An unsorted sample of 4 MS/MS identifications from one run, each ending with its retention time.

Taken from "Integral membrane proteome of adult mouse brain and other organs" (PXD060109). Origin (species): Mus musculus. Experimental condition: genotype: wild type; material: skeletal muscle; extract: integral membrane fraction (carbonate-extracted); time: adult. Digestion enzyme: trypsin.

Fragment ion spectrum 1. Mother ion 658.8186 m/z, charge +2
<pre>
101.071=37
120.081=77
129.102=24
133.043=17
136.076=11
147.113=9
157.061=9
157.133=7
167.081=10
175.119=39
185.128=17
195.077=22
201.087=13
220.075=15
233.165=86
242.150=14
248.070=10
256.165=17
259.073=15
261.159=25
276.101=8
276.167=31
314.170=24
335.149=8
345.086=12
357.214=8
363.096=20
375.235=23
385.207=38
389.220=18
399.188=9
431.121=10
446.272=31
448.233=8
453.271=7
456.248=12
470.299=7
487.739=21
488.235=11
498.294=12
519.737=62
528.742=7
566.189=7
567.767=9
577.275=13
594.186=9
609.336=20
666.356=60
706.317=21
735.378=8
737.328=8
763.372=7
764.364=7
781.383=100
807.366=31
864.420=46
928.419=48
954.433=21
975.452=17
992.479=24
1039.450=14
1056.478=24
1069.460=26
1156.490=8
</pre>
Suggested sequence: FLQM(+15.99)N(+0.98)GYAVTR
Estimated probability: 0.99
Marked peaks:
<pre>
101.071=37 "Q immonium"
120.081=77 "F immonium"
129.102=24 "none"
133.043=17 "none"
136.076=11 "Y immonium"
147.113=9 "none"
157.061=9 "none"
157.133=7 "none"
167.081=10 "none"
175.119=39 "y1"
185.128=17 "none"
195.077=22 "none"
201.087=13 "none"
220.075=15 "none"
233.165=86 "a2"
242.150=14 "int(LQ)"
248.070=10 "none"
256.165=17 "none"
259.073=15 "none"
261.159=25 "b2"
276.101=8 "int(QM(+15.99))"
276.167=31 "y2"
314.170=24 "none"
335.149=8 "none"
345.086=12 "none"
357.214=8 "none"
363.096=20 "none"
375.235=23 "y3"
385.207=38 "none"
389.220=18 "b3"
399.188=9 "none"
431.121=10 "none"
446.272=31 "y4"
448.233=8 "none"
453.271=7 "none"
456.248=12 "none"
470.299=7 "none"
487.739=21 "none"
488.235=11 "none"
498.294=12 "none"
519.737=62 "y9-H2O++"
528.742=7 "y9++"
566.189=7 "none"
567.767=9 "none"
577.275=13 "none"
594.186=9 "none"
609.336=20 "y5"
666.356=60 "y6"
706.317=21 "none"
735.378=8 "none"
737.328=8 "none"
763.372=7 "y7-H2O"
764.364=7 "y7-NH3"
781.383=100 "y7"
807.366=31 "b7-CH4SO"
864.420=46 "y8-CH4SO"
928.419=48 "y8"
954.433=21 "none"
975.452=17 "none"
992.479=24 "y9-CH4SO"
1039.450=14 "y9-NH3"
1056.478=24 "y9"
1069.460=26 "none"
1156.490=8 "none"
</pre>
tR = 69.1 min

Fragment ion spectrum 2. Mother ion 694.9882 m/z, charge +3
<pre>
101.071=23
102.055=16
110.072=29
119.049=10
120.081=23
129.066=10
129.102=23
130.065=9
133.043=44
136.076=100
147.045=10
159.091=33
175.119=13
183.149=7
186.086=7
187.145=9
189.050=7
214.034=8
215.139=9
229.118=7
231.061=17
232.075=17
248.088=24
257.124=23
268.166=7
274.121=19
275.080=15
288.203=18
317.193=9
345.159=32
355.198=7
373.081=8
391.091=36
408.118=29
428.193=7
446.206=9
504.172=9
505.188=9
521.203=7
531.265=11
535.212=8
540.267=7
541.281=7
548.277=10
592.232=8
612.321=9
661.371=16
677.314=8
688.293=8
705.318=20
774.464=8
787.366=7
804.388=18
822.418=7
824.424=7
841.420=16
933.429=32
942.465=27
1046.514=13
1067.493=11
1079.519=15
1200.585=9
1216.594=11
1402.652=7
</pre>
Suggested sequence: AGQYDGLVELATIC(+57.02)ALC(+57.02)ND
Estimated probability: 0.99
Marked peaks:
<pre>
101.071=23 "a2"
102.055=16 "E immonium"
110.072=29 "none"
119.049=10 "none"
120.081=23 "none"
129.066=10 "b2"
129.102=23 "none"
130.065=9 "none"
133.043=44 "C(cam) immonium"
136.076=100 "Y immonium"
147.045=10 "none"
159.091=33 "none"
175.119=13 "none"
183.149=7 "none"
186.086=7 "int(GQ)"
187.145=9 "int(TI-CO)"
189.050=7 "none"
214.034=8 "none"
215.139=9 "int(TI)"
229.118=7 "int(VE)"
231.061=17 "y2-NH3"
232.075=17 "int(C(+57.02)A)"
248.088=24 "y2"
257.124=23 "b3"
268.166=7 "none"
274.121=19 "int(IC(+57.02))"
275.080=15 "int(C(+57.02)N)"
288.203=18 "none"
317.193=9 "none"
345.159=32 "int(IC(+57.02)A)"
355.198=7 "none"
373.081=8 "none"
391.091=36 "y3-NH3"
408.118=29 "y3"
428.193=7 "none"
446.206=9 "int(ATIC(+57.02))"
504.172=9 "y4-NH3"
505.188=9 "int(C(+57.02)ALC(+57.02))"
521.203=7 "y4"
531.265=11 "none"
535.212=8 "b5"
540.267=7 "none"
541.281=7 "none"
548.277=10 "none"
592.232=8 "b6"
612.321=9 "none"
661.371=16 "none"
677.314=8 "none"
688.293=8 "b7-NH3"
705.318=20 "b7"
774.464=8 "none"
787.366=7 "b8-NH3"
804.388=18 "b8"
822.418=7 "none"
824.424=7 "none"
841.420=16 "none"
933.429=32 "b9"
942.465=27 "none"
1046.514=13 "b10"
1067.493=11 "none"
1079.519=15 "none"
1200.585=9 "b12-H2O"
1216.594=11 "none"
1402.652=7 "none"
</pre>
tR = 136.7 min

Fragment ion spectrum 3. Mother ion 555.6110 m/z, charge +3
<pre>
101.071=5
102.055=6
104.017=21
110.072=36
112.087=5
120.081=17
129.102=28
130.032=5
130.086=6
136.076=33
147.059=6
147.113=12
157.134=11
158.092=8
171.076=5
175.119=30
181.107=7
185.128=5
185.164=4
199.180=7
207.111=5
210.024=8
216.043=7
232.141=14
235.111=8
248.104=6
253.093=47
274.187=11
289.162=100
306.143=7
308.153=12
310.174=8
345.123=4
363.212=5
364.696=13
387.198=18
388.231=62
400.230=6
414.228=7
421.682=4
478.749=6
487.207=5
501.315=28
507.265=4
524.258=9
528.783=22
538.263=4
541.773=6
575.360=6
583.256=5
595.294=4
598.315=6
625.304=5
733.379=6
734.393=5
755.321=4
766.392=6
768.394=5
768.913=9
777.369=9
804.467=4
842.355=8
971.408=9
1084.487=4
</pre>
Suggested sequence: HDPHKLVEGC(+47.98)LVGGR
Estimated probability: 0.90
Marked peaks:
<pre>
101.071=5 "none"
102.055=6 "E immonium"
104.017=21 "none"
110.072=36 "H immonium"
112.087=5 "R-NH3 immonium"
120.081=17 "none"
129.102=28 "none"
130.032=5 "none"
130.086=6 "none"
136.076=33 "none"
147.059=6 "none"
147.113=12 "none"
157.134=11 "none"
158.092=8 "y1-NH3"
171.076=5 "none"
175.119=30 "y1"
181.107=7 "none"
185.128=5 "none"
185.164=4 "none"
199.180=7 "none"
207.111=5 "none"
210.024=8 "none"
216.043=7 "none"
232.141=14 "y2"
235.111=8 "none"
248.104=6 "none"
253.093=47 "b2"
274.187=11 "none"
289.162=100 "y3"
306.143=7 "none"
308.153=12 "b5++"
310.174=8 "none"
345.123=4 "none"
363.212=5 "int(PHK)"
364.696=13 "b6++"
387.198=18 "none"
388.231=62 "y4"
400.230=6 "none"
414.228=7 "b7++"
421.682=4 "none"
478.749=6 "b8++"
487.207=5 "b4"
501.315=28 "y5"
507.265=4 "b9++"
524.258=9 "none"
528.783=22 "none"
538.263=4 "none"
541.773=6 "none"
575.360=6 "none"
583.256=5 "none"
595.294=4 "none"
598.315=6 "none"
625.304=5 "none"
733.379=6 "none"
734.393=5 "none"
755.321=4 "none"
766.392=6 "none"
768.394=5 "none"
768.913=9 "none"
777.369=9 "none"
804.467=4 "none"
842.355=8 "none"
971.408=9 "none"
1084.487=4 "none"
</pre>
tR = 61.7 min

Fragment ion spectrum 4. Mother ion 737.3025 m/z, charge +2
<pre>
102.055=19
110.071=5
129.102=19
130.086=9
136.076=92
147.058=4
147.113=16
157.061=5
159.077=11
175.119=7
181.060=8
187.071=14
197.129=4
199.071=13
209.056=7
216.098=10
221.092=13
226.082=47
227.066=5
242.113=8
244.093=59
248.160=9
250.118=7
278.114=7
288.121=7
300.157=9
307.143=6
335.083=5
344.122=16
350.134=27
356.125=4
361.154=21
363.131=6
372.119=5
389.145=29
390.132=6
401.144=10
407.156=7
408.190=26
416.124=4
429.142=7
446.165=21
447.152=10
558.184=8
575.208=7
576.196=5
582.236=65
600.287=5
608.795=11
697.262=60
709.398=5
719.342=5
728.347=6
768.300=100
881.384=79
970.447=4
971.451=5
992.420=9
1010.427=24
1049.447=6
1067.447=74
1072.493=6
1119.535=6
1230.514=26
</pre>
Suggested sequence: ENYGELADC(+71.04)C(+57.02)TK
Estimated probability: 0.90
Marked peaks:
<pre>
102.055=19 "a1"
110.071=5 "none"
129.102=19 "y1-H2O"
130.086=9 "y1-NH3"
136.076=92 "Y immonium"
147.058=4 "none"
147.113=16 "y1"
157.061=5 "none"
159.077=11 "int(GE-CO)"
175.119=7 "none"
181.060=8 "none"
187.071=14 "int(GE)"
197.129=4 "none"
199.071=13 "none"
209.056=7 "none"
216.098=10 "a2"
221.092=13 "int(YG)"
226.082=47 "b2-H2O"
227.066=5 "b2-NH3"
242.113=8 "none"
244.093=59 "b2"
248.160=9 "y2"
250.118=7 "int(NY-CO)"
278.114=7 "int(NY)"
288.121=7 "none"
300.157=9 "int(GEL)"
307.143=6 "none"
335.083=5 "int(C(+71.04)C(+57.02))"
344.122=16 "none"
350.134=27 "int(YGE)"
356.125=4 "none"
361.154=21 "none"
363.131=6 "none"
372.119=5 "none"
389.145=29 "b3-H2O"
390.132=6 "b3-NH3"
401.144=10 "none"
407.156=7 "b3"
408.190=26 "y3"
416.124=4 "none"
429.142=7 "none"
446.165=21 "b4-H2O"
447.152=10 "b4-NH3"
558.184=8 "none"
575.208=7 "b5-H2O"
576.196=5 "b5-NH3"
582.236=65 "y4"
600.287=5 "none"
608.795=11 "none"
697.262=60 "y5"
709.398=5 "none"
719.342=5 "none"
728.347=6 "none"
768.300=100 "y6"
881.384=79 "y7"
970.447=4 "none"
971.451=5 "none"
992.420=9 "y8-H2O"
1010.427=24 "y8"
1049.447=6 "y9-H2O"
1067.447=74 "y9"
1072.493=6 "none"
1119.535=6 "none"
1230.514=26 "y10"
</pre>
tR = 58.5 min